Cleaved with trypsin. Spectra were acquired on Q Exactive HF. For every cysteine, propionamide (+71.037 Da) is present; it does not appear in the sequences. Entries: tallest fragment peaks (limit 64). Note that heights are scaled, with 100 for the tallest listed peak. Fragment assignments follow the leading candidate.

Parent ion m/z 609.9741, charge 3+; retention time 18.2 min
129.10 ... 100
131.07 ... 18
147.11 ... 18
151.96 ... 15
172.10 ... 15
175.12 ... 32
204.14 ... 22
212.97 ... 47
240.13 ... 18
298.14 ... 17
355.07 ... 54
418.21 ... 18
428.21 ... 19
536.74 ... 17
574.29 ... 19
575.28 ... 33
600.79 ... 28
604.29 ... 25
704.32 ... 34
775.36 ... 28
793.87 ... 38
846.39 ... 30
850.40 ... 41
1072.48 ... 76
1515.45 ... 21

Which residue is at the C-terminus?
The residue is arginine (R).

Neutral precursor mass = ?
That works out to 1826.900 Da: (m/z − 1.00728) × 3.

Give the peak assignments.
175.12 -> y1 +R, 575.28 -> y5, 704.32 -> y6 +E, 775.36 -> y7 +A, 846.39 -> y8 +A, 1072.48 -> y10 +PE, 536.74 -> y10^2, 600.79 -> y11^2 +K, 793.87 -> y14^2 +EEQ, 850.40 -> y15^2 +L, 604.29 -> prec-NH3^3, 298.14 -> PEA internal

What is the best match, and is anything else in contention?
- KLEEQKPEAAEAAEER | 99%

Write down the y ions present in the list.
y1, y5, y6, y7, y8, y10, y11, y14 and y15.

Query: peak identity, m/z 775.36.
The signal at m/z 775.36 corresponds to y7, namely the last 7 residues (AEAAEER), charge 1+.

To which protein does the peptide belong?
TSC complex subunit 1 (TSC1, A0AAA9SWW0), residues 974 to 989.

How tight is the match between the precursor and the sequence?
Calc. m/z 609.9743, error -0.3 ppm.